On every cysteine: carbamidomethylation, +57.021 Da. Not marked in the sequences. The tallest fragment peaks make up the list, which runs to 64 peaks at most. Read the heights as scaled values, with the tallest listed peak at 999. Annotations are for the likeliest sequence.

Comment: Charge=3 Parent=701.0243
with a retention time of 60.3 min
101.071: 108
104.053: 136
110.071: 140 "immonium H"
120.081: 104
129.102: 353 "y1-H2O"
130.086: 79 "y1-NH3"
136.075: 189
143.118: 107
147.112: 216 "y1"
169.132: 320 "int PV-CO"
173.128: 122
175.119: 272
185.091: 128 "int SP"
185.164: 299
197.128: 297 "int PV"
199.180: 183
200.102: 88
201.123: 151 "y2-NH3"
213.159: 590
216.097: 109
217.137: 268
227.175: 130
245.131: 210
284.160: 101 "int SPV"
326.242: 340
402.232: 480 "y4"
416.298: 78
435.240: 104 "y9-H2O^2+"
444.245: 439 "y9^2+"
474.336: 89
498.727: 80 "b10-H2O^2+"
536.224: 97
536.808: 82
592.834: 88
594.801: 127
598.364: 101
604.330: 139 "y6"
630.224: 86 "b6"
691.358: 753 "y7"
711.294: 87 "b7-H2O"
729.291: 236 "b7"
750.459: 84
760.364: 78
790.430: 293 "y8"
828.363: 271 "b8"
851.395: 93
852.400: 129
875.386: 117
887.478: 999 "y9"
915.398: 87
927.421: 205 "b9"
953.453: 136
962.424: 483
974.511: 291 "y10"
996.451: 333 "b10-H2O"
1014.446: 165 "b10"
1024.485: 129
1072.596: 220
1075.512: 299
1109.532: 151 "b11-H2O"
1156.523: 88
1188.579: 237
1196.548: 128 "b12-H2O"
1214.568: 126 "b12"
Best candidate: GTCSSHVVVSLSPVSTTPSAK
ID confidence: high, 99%
Modified residues: only the fixed ones
Formula: C88H149N25O32S
Calculated monoisotopic mass: 2100.0521 Da
Explained intensity: 54%
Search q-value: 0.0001

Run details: This sample is of Marchantia polymorpha origin. Sample details: run type: fraction series; material: thallus with rhizoids; pooled conditions: Tak-1, Tak-2, Mpfer-1, Mpmri-1; extract: strong cation exchange fractionation; fraction: SCX fraction 8. Proteolytic enzyme: trypsin. Spectra from Q Exactive Plus, fragmentation method HCD.